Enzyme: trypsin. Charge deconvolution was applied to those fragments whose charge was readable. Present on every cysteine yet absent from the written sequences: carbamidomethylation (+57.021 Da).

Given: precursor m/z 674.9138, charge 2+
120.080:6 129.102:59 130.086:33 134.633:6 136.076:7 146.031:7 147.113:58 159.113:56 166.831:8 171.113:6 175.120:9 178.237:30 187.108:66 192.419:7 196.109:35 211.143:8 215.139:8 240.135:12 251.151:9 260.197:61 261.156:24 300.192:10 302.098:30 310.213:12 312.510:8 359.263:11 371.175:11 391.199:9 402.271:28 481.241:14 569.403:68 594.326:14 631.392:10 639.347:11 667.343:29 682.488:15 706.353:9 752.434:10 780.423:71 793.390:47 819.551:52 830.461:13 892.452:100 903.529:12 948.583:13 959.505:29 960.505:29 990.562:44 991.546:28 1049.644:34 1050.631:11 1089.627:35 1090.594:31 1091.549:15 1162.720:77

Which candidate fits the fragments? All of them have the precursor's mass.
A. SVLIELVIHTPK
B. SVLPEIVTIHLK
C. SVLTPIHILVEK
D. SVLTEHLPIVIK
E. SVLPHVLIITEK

Answer: D

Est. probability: 99%
Fragment matches:
y1-H2O	129.10
y1-NH3	130.09
y1	147.11
a2	159.11
b2	187.11
int. LP	211.14
int. LT	215.14
int. HL	251.15
y2	260.20
b3	300.19
int. PIV	310.21
y3	359.26
int. LTEH	481.24
y5	569.40
y11++	631.39
a6	639.35
b6	667.34
y6	682.49
a7	752.43
b7	780.42
y7	819.55
y8	948.58
b9	990.56
y9	1049.64
b10	1089.63
y10	1162.72